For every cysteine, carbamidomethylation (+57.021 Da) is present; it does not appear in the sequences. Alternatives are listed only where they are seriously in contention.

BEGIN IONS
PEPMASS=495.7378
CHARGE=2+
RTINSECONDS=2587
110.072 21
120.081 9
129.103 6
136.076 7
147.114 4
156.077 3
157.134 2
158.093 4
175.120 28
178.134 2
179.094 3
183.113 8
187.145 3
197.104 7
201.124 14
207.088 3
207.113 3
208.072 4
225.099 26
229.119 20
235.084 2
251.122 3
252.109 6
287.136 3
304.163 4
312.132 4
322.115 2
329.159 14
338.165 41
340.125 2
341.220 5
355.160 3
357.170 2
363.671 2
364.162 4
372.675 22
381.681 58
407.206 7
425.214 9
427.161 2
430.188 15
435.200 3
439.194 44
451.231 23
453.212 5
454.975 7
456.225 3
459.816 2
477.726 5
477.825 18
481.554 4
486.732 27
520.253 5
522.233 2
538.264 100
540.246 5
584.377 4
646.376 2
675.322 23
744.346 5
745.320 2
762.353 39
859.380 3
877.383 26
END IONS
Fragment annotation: y1 at 175.120, y2 at 304.163, y3 at 451.231, y4 at 538.264, y5 at 675.322, y5²⁺ at 338.165, y6 at 762.353, y6²⁺ at 381.681, y7 at 877.383, y7²⁺ at 439.194, b2 at 229.119, b4 at 453.212, b5 at 540.246, y1-NH3 at 158.093, y2-NH3 at 287.136, y4-H2O at 520.253, y5-H2O²⁺ at 329.159, y6-H2O at 744.346, y6-H2O²⁺ at 372.675, y7-H2O²⁺ at 430.188, b4-H2O at 435.200, b5-H2O at 522.233, a2 at 201.124, a4 at 425.214, precursor-H2O²⁺ at 486.732, internal SH-CO at 197.104, internal SH-H2O at 207.088, internal SH at 225.099, internal SHS at 312.132, internal DSH-H2O at 322.115, internal DSH at 340.125, internal DSHS at 427.161, Imm-H at 110.072, Imm-F at 120.081
Ranking:
1. LDSHSFER (very high)
Modified residues: none
Formula: C42H63N13O15
Theoretical neutral mass: 989.4567 Da
Share of listed intensity explained: 83%
Bond coverage: 7 of 7
Residues whose order the peaks leave open: none

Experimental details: Species sampled: Homo sapiens. Fragmentation was done with HCD.